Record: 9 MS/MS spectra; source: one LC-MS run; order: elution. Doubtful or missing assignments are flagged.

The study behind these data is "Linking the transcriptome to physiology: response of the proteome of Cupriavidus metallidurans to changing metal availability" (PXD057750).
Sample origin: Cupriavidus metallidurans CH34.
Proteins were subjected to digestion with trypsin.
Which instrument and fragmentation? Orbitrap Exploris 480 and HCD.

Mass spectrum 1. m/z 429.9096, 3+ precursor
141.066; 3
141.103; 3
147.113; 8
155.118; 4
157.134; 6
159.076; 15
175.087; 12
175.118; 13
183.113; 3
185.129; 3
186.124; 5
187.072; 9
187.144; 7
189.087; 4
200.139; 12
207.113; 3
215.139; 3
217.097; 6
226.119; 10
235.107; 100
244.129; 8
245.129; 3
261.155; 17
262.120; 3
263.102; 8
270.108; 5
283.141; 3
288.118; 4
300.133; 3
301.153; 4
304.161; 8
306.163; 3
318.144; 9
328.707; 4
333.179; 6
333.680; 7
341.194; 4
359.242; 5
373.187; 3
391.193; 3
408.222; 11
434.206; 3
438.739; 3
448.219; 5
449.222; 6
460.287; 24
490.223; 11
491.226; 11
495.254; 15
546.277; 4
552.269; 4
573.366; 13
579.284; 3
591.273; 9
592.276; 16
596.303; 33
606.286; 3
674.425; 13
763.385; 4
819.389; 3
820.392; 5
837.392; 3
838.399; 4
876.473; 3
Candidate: none found

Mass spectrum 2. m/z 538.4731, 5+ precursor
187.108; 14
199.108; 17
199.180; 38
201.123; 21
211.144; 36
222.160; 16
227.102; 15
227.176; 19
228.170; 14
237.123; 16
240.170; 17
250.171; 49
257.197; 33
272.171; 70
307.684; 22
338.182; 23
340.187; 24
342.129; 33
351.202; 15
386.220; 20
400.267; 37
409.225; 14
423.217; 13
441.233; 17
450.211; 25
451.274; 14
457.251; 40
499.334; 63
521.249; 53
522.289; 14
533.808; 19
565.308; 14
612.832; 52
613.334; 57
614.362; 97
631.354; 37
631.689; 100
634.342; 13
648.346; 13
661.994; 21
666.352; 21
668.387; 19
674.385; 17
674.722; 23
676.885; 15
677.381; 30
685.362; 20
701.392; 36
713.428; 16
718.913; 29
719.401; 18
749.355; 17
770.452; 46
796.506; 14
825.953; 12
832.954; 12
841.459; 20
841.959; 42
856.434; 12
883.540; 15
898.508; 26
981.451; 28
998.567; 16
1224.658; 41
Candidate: IIVDTYGGASPHGGGAFSGKDPSKVDR (0.60)
Ions assigned:
187.108; 14 unassigned
199.108; 17 unassigned
199.180; 38 a2
201.123; 21 unassigned
211.144; 36 unassigned
222.160; 16 unassigned
227.102; 15 unassigned
227.176; 19 b2
228.170; 14 unassigned
237.123; 16 unassigned
240.170; 17 unassigned
250.171; 49 unassigned
257.197; 33 unassigned
272.171; 70 unassigned
307.684; 22 unassigned
338.182; 23 unassigned
340.187; 24 unassigned
342.129; 33 unassigned
351.202; 15 y6^2
386.220; 20 unassigned
400.267; 37 unassigned
409.225; 14 unassigned
423.217; 13 unassigned
441.233; 17 unassigned
450.211; 25 unassigned
451.274; 14 unassigned
457.251; 40 unassigned
499.334; 63 unassigned
521.249; 53 unassigned
522.289; 14 unassigned
533.808; 19 unassigned
565.308; 14 unassigned
612.832; 52 unassigned
613.334; 57 unassigned
614.362; 97 unassigned
631.354; 37 unassigned
631.689; 100 unassigned
634.342; 13 unassigned
648.346; 13 unassigned
661.994; 21 y21^3
666.352; 21 unassigned
668.387; 19 unassigned
674.385; 17 unassigned
674.722; 23 unassigned
676.885; 15 unassigned
677.381; 30 unassigned
685.362; 20 unassigned
701.392; 36 y6
713.428; 16 unassigned
718.913; 29 unassigned
719.401; 18 unassigned
749.355; 17 unassigned
770.452; 46 unassigned
796.506; 14 unassigned
825.953; 12 unassigned
832.954; 12 unassigned
841.459; 20 unassigned
841.959; 42 unassigned
856.434; 12 y17^2
883.540; 15 unassigned
898.508; 26 unassigned
981.451; 28 unassigned
998.567; 16 unassigned
1224.658; 41 unassigned
Further peaks fit a co-eluting peptide: SIHINTAEDIAQM(+15.99)R/3 at m/z 538.93, with b2 201.123, b3 338.182, y3 450.211, y4 521.249, b5 565.308

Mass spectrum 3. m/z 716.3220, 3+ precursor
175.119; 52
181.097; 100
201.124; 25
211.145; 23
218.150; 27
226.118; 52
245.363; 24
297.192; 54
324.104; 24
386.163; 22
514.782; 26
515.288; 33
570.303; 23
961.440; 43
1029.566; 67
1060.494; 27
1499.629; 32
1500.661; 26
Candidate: YC(+57.02)PAGVYEFVQNDDGKER (0.60)
Ions assigned:
175.119; 52 y1
181.097; 100 unassigned
201.124; 25 unassigned
211.145; 23 unassigned
218.150; 27 unassigned
226.118; 52 PAG internal
245.363; 24 unassigned
297.192; 54 unassigned
324.104; 24 b2
386.163; 22 unassigned
514.782; 26 unassigned
515.288; 33 unassigned
570.303; 23 unassigned
961.440; 43 y8
1029.566; 67 unassigned
1060.494; 27 y9
1499.629; 32 unassigned
1500.661; 26 unassigned

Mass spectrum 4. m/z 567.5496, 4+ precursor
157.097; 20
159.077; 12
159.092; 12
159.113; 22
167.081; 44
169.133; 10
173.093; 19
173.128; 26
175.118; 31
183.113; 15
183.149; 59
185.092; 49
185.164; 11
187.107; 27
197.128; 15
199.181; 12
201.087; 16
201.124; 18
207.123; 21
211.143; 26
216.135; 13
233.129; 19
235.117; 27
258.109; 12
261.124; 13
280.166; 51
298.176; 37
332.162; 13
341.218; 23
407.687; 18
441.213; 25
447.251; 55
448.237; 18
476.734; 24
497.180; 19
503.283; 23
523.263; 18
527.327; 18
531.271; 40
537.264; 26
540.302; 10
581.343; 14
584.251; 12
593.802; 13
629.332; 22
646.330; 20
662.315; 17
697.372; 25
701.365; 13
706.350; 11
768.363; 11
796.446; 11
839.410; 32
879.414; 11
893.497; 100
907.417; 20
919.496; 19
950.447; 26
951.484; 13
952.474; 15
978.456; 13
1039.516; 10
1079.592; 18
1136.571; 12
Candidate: RGMSVMSTGAPISVPVGHGTLGR (0.90)
Precursor mass error: +0.8 ppm | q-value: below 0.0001 | From protein: ATP synthase subunit beta (atpD, Q1LHL0) | Position in protein: 71-93 | Residues whose order the peaks leave open: R1-V5, S7-G9, P11-I12, S13-V14, G17-G22
Ions assigned:
157.097; 20 unassigned
159.077; 12 unassigned
159.092; 12 unassigned
159.113; 22 unassigned
167.081; 44 unassigned
169.133; 10 unassigned
173.093; 19 unassigned
173.128; 26 unassigned
175.118; 31 y1
183.113; 15 unassigned
183.149; 59 unassigned
185.092; 49 unassigned
185.164; 11 unassigned
187.107; 27 unassigned
197.128; 15 unassigned
199.181; 12 unassigned
201.087; 16 unassigned
201.124; 18 unassigned
207.123; 21 unassigned
211.143; 26 unassigned
216.135; 13 unassigned
233.129; 19 y7^3
235.117; 27 unassigned
258.109; 12 unassigned
261.124; 13 unassigned
280.166; 51 PIS-18 internal
298.176; 37 PIS internal
332.162; 13 unassigned
341.218; 23 unassigned
407.687; 18 unassigned
441.213; 25 unassigned
447.251; 55 y9^2
448.237; 18 unassigned
476.734; 24 unassigned
497.180; 19 unassigned
503.283; 23 unassigned
523.263; 18 unassigned
527.327; 18 unassigned
531.271; 40 b5
537.264; 26 unassigned
540.302; 10 y11^2
581.343; 14 unassigned
584.251; 12 unassigned
593.802; 13 unassigned
629.332; 22 unassigned
646.330; 20 unassigned
662.315; 17 b6
697.372; 25 y7
701.365; 13 unassigned
706.350; 11 unassigned
768.363; 11 unassigned
796.446; 11 y8
839.410; 32 unassigned
879.414; 11 a9
893.497; 100 y9
907.417; 20 b9
919.496; 19 unassigned
950.447; 26 unassigned
951.484; 13 unassigned
952.474; 15 unassigned
978.456; 13 b10
1039.516; 10 unassigned
1079.592; 18 y11
1136.571; 12 unassigned

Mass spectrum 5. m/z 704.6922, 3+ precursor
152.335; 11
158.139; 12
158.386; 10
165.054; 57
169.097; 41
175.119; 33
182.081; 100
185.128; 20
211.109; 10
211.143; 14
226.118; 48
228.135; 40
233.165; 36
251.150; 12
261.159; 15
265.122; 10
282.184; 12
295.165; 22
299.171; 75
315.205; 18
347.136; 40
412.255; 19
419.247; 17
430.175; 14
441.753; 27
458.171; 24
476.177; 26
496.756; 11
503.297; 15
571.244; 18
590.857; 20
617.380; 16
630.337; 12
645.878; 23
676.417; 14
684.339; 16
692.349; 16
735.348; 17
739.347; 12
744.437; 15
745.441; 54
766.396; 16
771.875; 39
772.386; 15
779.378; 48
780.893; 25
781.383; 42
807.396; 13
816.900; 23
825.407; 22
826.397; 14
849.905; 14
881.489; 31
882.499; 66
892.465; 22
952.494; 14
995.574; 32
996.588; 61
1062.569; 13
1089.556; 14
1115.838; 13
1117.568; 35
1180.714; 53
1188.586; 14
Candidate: FIC(+57.02)EKFGIPQISTGDMLR (0.90)
Precursor mass error: +0.2 ppm | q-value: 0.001 | From protein: Adenylate kinase (adk, Q1LR08) | Position in protein: 19-36 | Residues whose order the peaks leave open: F1-I2, C3-F6, G7-I8, P9-Q10, T13-D15, M16-L17
Ions assigned:
152.335; 11 unassigned
158.139; 12 unassigned
158.386; 10 unassigned
165.054; 57 unassigned
169.097; 41 unassigned
175.119; 33 y1
182.081; 100 unassigned
185.128; 20 unassigned
211.109; 10 unassigned
211.143; 14 unassigned
226.118; 48 unassigned
228.135; 40 unassigned
233.165; 36 a2
251.150; 12 unassigned
261.159; 15 b2
265.122; 10 unassigned
282.184; 12 unassigned
295.165; 22 unassigned
299.171; 75 unassigned
315.205; 18 unassigned
347.136; 40 unassigned
412.255; 19 unassigned
419.247; 17 y3
430.175; 14 unassigned
441.753; 27 unassigned
458.171; 24 unassigned
476.177; 26 unassigned
496.756; 11 unassigned
503.297; 15 unassigned
571.244; 18 unassigned
590.857; 20 unassigned
617.380; 16 unassigned
630.337; 12 unassigned
645.878; 23 unassigned
676.417; 14 unassigned
684.339; 16 unassigned
692.349; 16 y6
735.348; 17 unassigned
739.347; 12 unassigned
744.437; 15 unassigned
745.441; 54 unassigned
766.396; 16 unassigned
771.875; 39 unassigned
772.386; 15 unassigned
779.378; 48 y7
780.893; 25 b14-18^2
781.383; 42 b14-17^2
807.396; 13 b6-18
816.900; 23 unassigned
825.407; 22 b6
826.397; 14 unassigned
849.905; 14 unassigned
881.489; 31 unassigned
882.499; 66 unassigned
892.465; 22 y8
952.494; 14 unassigned
995.574; 32 unassigned
996.588; 61 unassigned
1062.569; 13 unassigned
1089.556; 14 unassigned
1115.838; 13 unassigned
1117.568; 35 y10
1180.714; 53 unassigned
1188.586; 14 unassigned

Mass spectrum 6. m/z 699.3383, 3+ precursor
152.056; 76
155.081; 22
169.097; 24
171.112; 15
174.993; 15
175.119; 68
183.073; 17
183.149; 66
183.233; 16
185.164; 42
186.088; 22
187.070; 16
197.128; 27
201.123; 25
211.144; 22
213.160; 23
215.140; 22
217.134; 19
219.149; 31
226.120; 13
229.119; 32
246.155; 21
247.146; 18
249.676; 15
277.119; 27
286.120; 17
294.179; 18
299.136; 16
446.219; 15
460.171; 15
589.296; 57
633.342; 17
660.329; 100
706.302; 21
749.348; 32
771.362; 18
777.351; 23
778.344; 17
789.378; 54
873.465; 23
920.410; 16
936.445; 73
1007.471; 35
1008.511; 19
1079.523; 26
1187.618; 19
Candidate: VFDSQEALQAAFEAGELDR (0.99)
Precursor mass error: +3.5 ppm | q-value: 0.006 | From protein: Phosphogluconate dehydratase (edd, Q1LPJ5) | Position in protein: 454-472 | Residues whose order the peaks leave open: V1-F2, D3-E6, L8-A10, G15-D18
Ions assigned:
152.056; 76 unassigned
155.081; 22 unassigned
169.097; 24 unassigned
171.112; 15 unassigned
174.993; 15 unassigned
175.119; 68 y1
183.073; 17 unassigned
183.149; 66 unassigned
183.233; 16 unassigned
185.164; 42 unassigned
186.088; 22 unassigned
187.070; 16 unassigned
197.128; 27 unassigned
201.123; 25 unassigned
211.144; 22 unassigned
213.160; 23 unassigned
215.140; 22 unassigned
217.134; 19 unassigned
219.149; 31 a2
226.120; 13 unassigned
229.119; 32 unassigned
246.155; 21 unassigned
247.146; 18 b2
249.676; 15 unassigned
277.119; 27 unassigned
286.120; 17 unassigned
294.179; 18 unassigned
299.136; 16 unassigned
446.219; 15 unassigned
460.171; 15 DSQE internal
589.296; 57 y5
633.342; 17 unassigned
660.329; 100 y6
706.302; 21 b6
749.348; 32 a7
771.362; 18 y7-18
777.351; 23 b7
778.344; 17 unassigned
789.378; 54 y7
873.465; 23 unassigned
920.410; 16 unassigned
936.445; 73 y8
1007.471; 35 y9
1008.511; 19 unassigned
1079.523; 26 unassigned
1187.618; 19 unassigned

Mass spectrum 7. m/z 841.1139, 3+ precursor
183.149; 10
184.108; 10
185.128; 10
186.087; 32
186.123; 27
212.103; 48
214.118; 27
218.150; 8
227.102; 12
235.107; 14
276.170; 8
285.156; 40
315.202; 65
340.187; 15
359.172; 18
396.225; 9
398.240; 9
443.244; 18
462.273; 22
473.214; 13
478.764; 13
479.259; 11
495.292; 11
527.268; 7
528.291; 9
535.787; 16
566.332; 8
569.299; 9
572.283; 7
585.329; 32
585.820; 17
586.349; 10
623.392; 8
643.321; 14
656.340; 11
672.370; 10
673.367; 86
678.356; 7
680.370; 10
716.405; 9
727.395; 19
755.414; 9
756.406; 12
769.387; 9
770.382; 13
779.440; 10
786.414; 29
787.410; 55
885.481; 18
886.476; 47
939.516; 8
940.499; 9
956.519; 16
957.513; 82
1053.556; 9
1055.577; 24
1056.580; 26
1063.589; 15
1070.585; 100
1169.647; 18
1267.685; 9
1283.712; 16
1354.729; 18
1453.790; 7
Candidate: MADKPLVMALANPNPEIMPELVK (0.90)
Precursor mass error: +1.8 ppm | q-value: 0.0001 | From protein: Fused malic enzyme oxidoreductase phosphotransacetylase (maeB1, Q1LIV8) | Position in protein: 379-401 | Residues whose order the peaks leave open: M1-L6, M8-L10, A11-P13, P15-I17, M18-K23
Ions assigned:
183.149; 10 unassigned
184.108; 10 unassigned
185.128; 10 unassigned
186.087; 32 unassigned
186.123; 27 unassigned
212.103; 48 unassigned
214.118; 27 unassigned
218.150; 8 unassigned
227.102; 12 unassigned
235.107; 14 unassigned
276.170; 8 unassigned
285.156; 40 unassigned
315.202; 65 unassigned
340.187; 15 unassigned
359.172; 18 unassigned
396.225; 9 unassigned
398.240; 9 unassigned
443.244; 18 unassigned
462.273; 22 unassigned
473.214; 13 unassigned
478.764; 13 unassigned
479.259; 11 unassigned
495.292; 11 unassigned
527.268; 7 b10-17^2
528.291; 9 y9^2
535.787; 16 b10^2
566.332; 8 unassigned
569.299; 9 unassigned
572.283; 7 unassigned
585.329; 32 unassigned
585.820; 17 unassigned
586.349; 10 unassigned
623.392; 8 unassigned
643.321; 14 unassigned
656.340; 11 b6
672.370; 10 unassigned
673.367; 86 unassigned
678.356; 7 unassigned
680.370; 10 unassigned
716.405; 9 y6
727.395; 19 unassigned
755.414; 9 b7
756.406; 12 unassigned
769.387; 9 unassigned
770.382; 13 unassigned
779.440; 10 unassigned
786.414; 29 unassigned
787.410; 55 unassigned
885.481; 18 unassigned
886.476; 47 unassigned
939.516; 8 unassigned
940.499; 9 y8-18
956.519; 16 unassigned
957.513; 82 unassigned
1053.556; 9 b10-17
1055.577; 24 y9
1056.580; 26 y9+i
1063.589; 15 unassigned
1070.585; 100 b10
1169.647; 18 y10
1267.685; 9 unassigned
1283.712; 16 unassigned
1354.729; 18 unassigned
1453.790; 7 unassigned
Further peaks fit a co-eluting peptide: DFKPIANVANVANVIAVNPNFPAK/3 at m/z 841.80, with y2 218.150, y3 315.202, y4 462.273, b6 672.370, y6 673.367, b7 786.414, y7 787.410, b8 885.481, y8 886.476, b9 956.519, y9 957.513, y12 1283.712

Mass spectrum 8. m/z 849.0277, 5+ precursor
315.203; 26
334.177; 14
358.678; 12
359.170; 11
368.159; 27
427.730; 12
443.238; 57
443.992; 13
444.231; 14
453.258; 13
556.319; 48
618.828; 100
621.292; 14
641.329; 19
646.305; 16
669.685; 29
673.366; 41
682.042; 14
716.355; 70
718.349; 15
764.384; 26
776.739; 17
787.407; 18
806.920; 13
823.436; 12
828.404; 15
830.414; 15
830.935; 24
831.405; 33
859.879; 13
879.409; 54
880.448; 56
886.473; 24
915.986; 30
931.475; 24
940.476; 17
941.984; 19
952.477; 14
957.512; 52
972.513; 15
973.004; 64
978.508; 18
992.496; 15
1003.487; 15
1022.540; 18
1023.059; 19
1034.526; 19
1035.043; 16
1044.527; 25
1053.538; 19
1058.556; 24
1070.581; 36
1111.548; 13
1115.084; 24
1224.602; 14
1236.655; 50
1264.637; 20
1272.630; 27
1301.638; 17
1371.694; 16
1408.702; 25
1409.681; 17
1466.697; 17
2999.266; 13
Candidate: LTQDSDVNVLLLEAGGKDDYHWIHIPVGYLYC(+57.02)IGNPR (0.60)
Ions assigned:
315.203; 26 a3
334.177; 14 GYL internal
358.678; 12 y6^2
359.170; 11 unassigned
368.159; 27 unassigned
427.730; 12 unassigned
443.238; 57 y4
443.992; 13 unassigned
444.231; 14 unassigned
453.258; 13 unassigned
556.319; 48 y5
618.828; 100 unassigned
621.292; 14 unassigned
641.329; 19 unassigned
646.305; 16 unassigned
669.685; 29 unassigned
673.366; 41 unassigned
682.042; 14 unassigned
716.355; 70 y6
718.349; 15 unassigned
764.384; 26 unassigned
776.739; 17 unassigned
787.407; 18 unassigned
806.920; 13 unassigned
823.436; 12 unassigned
828.404; 15 unassigned
830.414; 15 unassigned
830.935; 24 unassigned
831.405; 33 unassigned
859.879; 13 unassigned
879.409; 54 y7
880.448; 56 unassigned
886.473; 24 y15^2
915.986; 30 unassigned
931.475; 24 unassigned
940.476; 17 unassigned
941.984; 19 unassigned
952.477; 14 unassigned
957.512; 52 unassigned
972.513; 15 unassigned
973.004; 64 unassigned
978.508; 18 unassigned
992.496; 15 y8
1003.487; 15 unassigned
1022.540; 18 unassigned
1023.059; 19 unassigned
1034.526; 19 unassigned
1035.043; 16 unassigned
1044.527; 25 unassigned
1053.538; 19 unassigned
1058.556; 24 unassigned
1070.581; 36 unassigned
1111.548; 13 unassigned
1115.084; 24 unassigned
1224.602; 14 unassigned
1236.655; 50 unassigned
1264.637; 20 unassigned
1272.630; 27 unassigned
1301.638; 17 unassigned
1371.694; 16 unassigned
1408.702; 25 y12
1409.681; 17 unassigned
1466.697; 17 unassigned
2999.266; 13 unassigned

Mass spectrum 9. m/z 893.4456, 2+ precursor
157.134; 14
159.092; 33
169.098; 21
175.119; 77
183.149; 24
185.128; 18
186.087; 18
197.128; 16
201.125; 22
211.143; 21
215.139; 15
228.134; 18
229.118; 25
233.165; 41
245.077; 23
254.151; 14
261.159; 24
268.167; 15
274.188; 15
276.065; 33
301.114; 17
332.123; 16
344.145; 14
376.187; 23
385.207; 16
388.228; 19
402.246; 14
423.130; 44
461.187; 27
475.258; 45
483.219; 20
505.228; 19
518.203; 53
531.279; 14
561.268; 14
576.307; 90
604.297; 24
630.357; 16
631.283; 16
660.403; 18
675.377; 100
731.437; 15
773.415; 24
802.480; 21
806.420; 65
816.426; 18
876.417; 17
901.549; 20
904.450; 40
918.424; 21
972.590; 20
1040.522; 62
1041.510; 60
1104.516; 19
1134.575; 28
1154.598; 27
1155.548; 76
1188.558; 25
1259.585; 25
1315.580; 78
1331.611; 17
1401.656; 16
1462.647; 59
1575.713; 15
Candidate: (-17.03)-QAPC(+57.02)IVFIDEIDAVGR (0.35)
Ions assigned:
157.134; 14 unassigned
159.092; 33 unassigned
169.098; 21 unassigned
175.119; 77 y1
183.149; 24 unassigned
185.128; 18 unassigned
186.087; 18 unassigned
197.128; 16 unassigned
201.125; 22 unassigned
211.143; 21 unassigned
215.139; 15 unassigned
228.134; 18 unassigned
229.118; 25 unassigned
233.165; 41 unassigned
245.077; 23 unassigned
254.151; 14 unassigned
261.159; 24 unassigned
268.167; 15 unassigned
274.188; 15 unassigned
276.065; 33 unassigned
301.114; 17 unassigned
332.123; 16 unassigned
344.145; 14 unassigned
376.187; 23 unassigned
385.207; 16 unassigned
388.228; 19 unassigned
402.246; 14 y4
423.130; 44 b4-17
461.187; 27 unassigned
475.258; 45 unassigned
483.219; 20 unassigned
505.228; 19 unassigned
518.203; 53 unassigned
531.279; 14 unassigned
561.268; 14 unassigned
576.307; 90 unassigned
604.297; 24 unassigned
630.357; 16 y6
631.283; 16 unassigned
660.403; 18 unassigned
675.377; 100 unassigned
731.437; 15 unassigned
773.415; 24 unassigned
802.480; 21 unassigned
806.420; 65 unassigned
816.426; 18 unassigned
876.417; 17 unassigned
901.549; 20 unassigned
904.450; 40 unassigned
918.424; 21 unassigned
972.590; 20 unassigned
1040.522; 62 unassigned
1041.510; 60 unassigned
1104.516; 19 unassigned
1134.575; 28 y10
1154.598; 27 unassigned
1155.548; 76 unassigned
1188.558; 25 unassigned
1259.585; 25 unassigned
1315.580; 78 unassigned
1331.611; 17 unassigned
1401.656; 16 unassigned
1462.647; 59 unassigned
1575.713; 15 unassigned